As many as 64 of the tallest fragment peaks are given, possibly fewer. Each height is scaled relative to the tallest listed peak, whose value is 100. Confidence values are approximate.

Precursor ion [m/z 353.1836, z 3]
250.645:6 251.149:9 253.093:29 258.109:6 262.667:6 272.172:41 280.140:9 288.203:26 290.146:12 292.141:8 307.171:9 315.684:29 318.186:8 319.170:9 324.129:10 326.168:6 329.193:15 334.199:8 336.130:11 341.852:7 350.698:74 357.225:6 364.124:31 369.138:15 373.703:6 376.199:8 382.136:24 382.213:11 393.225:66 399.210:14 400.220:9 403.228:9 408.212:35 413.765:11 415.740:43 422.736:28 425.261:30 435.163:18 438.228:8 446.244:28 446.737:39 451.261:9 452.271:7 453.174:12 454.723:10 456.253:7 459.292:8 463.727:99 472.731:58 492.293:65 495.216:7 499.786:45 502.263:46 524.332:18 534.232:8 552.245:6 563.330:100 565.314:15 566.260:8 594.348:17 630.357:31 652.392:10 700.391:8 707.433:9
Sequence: LEDHAVFAR
Assignment confidence: probable
Mods: none
Elemental formula: C47H72N14O14
From protein: Acetyltransferase, GNAT family (MXAN_1079, Q1DDD4)
Observed mass: 1056.529 Da
Residues the ladder does not order: F7-R9
Marked peaks: 324.129 is internal DHA, 350.698 is y6++, 364.124 is internal EDH-H2O, 376.199 is y3-NH3, 382.136 is internal EDH, 393.225 is y3, 399.210 is y7-H2O++, 408.212 is y7++, 453.174 is internal EDHA, 463.727 is y8-H2O++, 472.731 is y8++, 492.293 is y4, 495.216 is b4, 563.330 is y5, 566.260 is b5, 700.391 is y6

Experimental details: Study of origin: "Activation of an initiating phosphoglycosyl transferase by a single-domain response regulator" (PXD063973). Biological source: Myxococcus xanthus DK 1622. Sample details: strain: DK1622 background; material: cells. enzyme=trypsin. For these measurements the instrument was Orbitrap Exploris 480 and fragmentation was done by HCD.